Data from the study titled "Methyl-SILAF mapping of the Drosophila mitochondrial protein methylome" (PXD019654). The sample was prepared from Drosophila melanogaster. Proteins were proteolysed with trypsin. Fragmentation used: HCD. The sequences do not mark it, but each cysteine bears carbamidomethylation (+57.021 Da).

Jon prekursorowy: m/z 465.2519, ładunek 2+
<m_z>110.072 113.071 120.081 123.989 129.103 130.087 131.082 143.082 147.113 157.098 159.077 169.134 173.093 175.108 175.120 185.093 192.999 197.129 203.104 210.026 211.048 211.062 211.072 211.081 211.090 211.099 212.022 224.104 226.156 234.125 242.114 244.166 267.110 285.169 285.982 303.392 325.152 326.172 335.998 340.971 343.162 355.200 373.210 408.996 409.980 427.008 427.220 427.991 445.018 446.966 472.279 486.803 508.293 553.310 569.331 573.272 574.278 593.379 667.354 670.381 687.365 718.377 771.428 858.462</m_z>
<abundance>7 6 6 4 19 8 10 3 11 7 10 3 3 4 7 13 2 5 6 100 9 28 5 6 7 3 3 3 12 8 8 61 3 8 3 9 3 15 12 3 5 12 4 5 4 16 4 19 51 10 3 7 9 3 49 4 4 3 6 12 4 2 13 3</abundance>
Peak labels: y1 +K (147.113), y2 +P (244.166), y3 +E (373.210), y4 +V (472.279), y5 +P (569.331), y5(2+) (285.169), y6 +T (670.381), y7 +T (771.428), y8 +S (858.462), b2 +AS (159.077), y1-H2O (129.103), y1-NH3 (130.087), y2-H2O (226.156), y3-H2O (355.200), b3-H2O (242.114), b4-H2O (343.162), a2 (131.082), int. PVE (326.172), int. TPVE (427.220)
Peptide candidates:
- ASTTPVEPK (very high, 99%)
Modifications: none
Molecular formula: C40H68N10O15
Theoretical neutral mass: 928.4866 Da
Mass error: +2.9 ppm
Bond coverage: 8 of 8
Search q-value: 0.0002
Protein: NADH dehydrogenase [ubiquinone] iron-sulfur protein 3, mitochondrial (ND-30, Q9VZU4)
Species: Drosophila melanogaster
Precursor neutral mass: 928.489 Da
Cleavage: one end was not made by the enzyme
Stretches of unproven order: none